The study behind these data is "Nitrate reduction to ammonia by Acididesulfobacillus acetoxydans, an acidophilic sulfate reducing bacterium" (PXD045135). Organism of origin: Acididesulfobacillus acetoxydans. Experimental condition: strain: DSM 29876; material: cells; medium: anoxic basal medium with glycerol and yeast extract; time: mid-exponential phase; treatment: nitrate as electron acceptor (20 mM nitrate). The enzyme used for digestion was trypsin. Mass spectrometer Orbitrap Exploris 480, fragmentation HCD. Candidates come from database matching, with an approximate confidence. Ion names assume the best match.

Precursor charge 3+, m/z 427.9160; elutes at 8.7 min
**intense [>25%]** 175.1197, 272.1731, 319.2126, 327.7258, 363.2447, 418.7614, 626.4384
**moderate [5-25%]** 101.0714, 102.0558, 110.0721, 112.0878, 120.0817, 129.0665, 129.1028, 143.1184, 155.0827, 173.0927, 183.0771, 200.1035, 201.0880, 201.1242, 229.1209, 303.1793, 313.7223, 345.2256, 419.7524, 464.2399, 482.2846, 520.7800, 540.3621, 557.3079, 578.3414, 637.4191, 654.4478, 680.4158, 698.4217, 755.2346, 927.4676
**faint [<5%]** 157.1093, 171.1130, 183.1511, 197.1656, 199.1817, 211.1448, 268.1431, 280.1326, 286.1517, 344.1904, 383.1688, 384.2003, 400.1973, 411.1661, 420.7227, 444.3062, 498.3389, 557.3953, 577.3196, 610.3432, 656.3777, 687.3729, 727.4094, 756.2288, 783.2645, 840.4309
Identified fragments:
- 175.1197: y1 +R
- 345.2256: y3 +GL
- 482.2846: y4 +H
- 610.3432: y5 +Q
- 840.4309: y7 +TE
- 420.7227: y7^2+
- 927.4676: y8 +S
- 464.2399: y8^2+
- 520.7800: y9^2+ +L
- 577.3196: y10^2+ +L
- 157.1093: y1-H2O
- 101.0714: Q immonium
- 102.0558: E immonium
- 110.0721: H immonium
- 112.0878: R-NH3 immonium
Candidate sequences:
* KLLSTEQHGLR (0.90)
Modified residues: none; Formula: C55H96N18O17; Mass error: +4.7 ppm; Cleavages seen: 8 of 10; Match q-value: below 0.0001; From protein: Heat-inducible transcription repressor HrcA (hrcA, A0A8S0WKH8); Taxon: Acididesulfobacillus acetoxydans; Stretches of unproven order: T5-E6, G9-L10
Probable second peptide in the scan: GAAVAVDPR, charge 2, m/z 428.24; its peaks: b2 129.0665, b3 200.1035, y2 272.1731, y5 557.3079, y6 656.3777, y7 727.4094